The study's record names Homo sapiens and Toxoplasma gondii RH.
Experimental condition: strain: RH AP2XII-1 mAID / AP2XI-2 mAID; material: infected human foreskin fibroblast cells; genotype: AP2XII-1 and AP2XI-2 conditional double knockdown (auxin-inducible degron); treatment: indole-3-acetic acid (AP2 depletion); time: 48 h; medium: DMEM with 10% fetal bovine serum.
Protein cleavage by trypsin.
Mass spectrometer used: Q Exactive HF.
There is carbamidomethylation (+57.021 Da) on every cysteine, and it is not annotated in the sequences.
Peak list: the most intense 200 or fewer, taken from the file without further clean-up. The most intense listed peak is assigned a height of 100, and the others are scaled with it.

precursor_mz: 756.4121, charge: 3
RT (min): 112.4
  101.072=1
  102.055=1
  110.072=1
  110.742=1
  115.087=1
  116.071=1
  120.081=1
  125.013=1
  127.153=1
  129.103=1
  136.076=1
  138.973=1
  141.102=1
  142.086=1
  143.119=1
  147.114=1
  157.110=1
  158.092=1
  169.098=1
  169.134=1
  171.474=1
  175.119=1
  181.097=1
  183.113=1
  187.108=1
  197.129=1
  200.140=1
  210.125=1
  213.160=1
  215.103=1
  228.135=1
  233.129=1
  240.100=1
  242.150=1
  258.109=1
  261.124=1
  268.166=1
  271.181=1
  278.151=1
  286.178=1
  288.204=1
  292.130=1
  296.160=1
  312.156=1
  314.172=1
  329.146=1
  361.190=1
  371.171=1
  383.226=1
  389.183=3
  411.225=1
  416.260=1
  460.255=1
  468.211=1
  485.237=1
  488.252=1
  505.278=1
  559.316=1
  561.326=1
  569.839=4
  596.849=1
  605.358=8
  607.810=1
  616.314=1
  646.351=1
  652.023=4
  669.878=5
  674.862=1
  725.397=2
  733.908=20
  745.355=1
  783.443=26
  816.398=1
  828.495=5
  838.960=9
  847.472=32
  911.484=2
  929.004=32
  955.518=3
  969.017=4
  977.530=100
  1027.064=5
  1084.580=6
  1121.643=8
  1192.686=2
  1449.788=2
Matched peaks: [(175.119, "y1 +R"), (288.204, "y2 +L"), (416.260, "y3 +Q"), (828.495, "y7"), (569.839, "y10^2 +PGR"), (605.358, "y11^2 +A"), (669.878, "y12^2 +E"), (733.908, "y13^2 +Q"), (783.443, "y14^2 +V"), (847.472, "y15^2 +Q"), (929.004, "y16^2 +Y"), (977.530, "y17^2 +P"), (652.023, "y17^3"), (1027.064, "y18^2 +V"), (1084.580, "y19^2 +D"), (215.103, "b2 +VD"), (314.172, "b3 +V"), (411.225, "b4 +P"), (157.110, "y1-H2O"), (158.092, "y1-NH3"), (1121.643, "y10-NH3"), (561.326, "y10-NH3^2"), (1192.686, "y11-NH3"), (596.849, "y11-NH3^2"), (1449.788, "y13-NH3"), (725.397, "y13-NH3^2"), (838.960, "y15-NH3^2"), (969.017, "y17-NH3^2"), (296.160, "b3-H2O"), (187.108, "a2"), (286.178, "a3"), (383.226, "a4"), (141.102, "AP-CO internal"), (169.098, "AP internal"), (169.134, "VP-CO internal"), (197.129, "VP internal"), (200.140, "QV-CO internal"), (228.135, "QV internal"), (233.129, "PY-CO internal"), (240.100, "QE-H2O internal"), (242.150, "LQ internal"), (258.109, "QE internal"), (261.124, "PY internal"), (292.130, "YQ internal"), (312.156, "DVP internal"), (329.146, "QEA internal"), (389.183, "PYQ internal"), (485.237, "QVQE internal"), (488.252, "VPYQ internal"), (616.314, "PYQVQ internal"), (745.355, "PYQVQE internal"), (101.072, "immonium Q"), (102.055, "immonium E"), (136.076, "immonium Y")]
Candidate sequences:
1. VDVPYQVQEAPGRPTTLQLR (confidence 0.99)
Precursor mass error: +3.3 ppm; Matched intensity: 97%; Bonds covered: 14 of 19; Protein: DnaK family protein (BN1205_070540, B9QLT2); Species: Toxoplasma gondii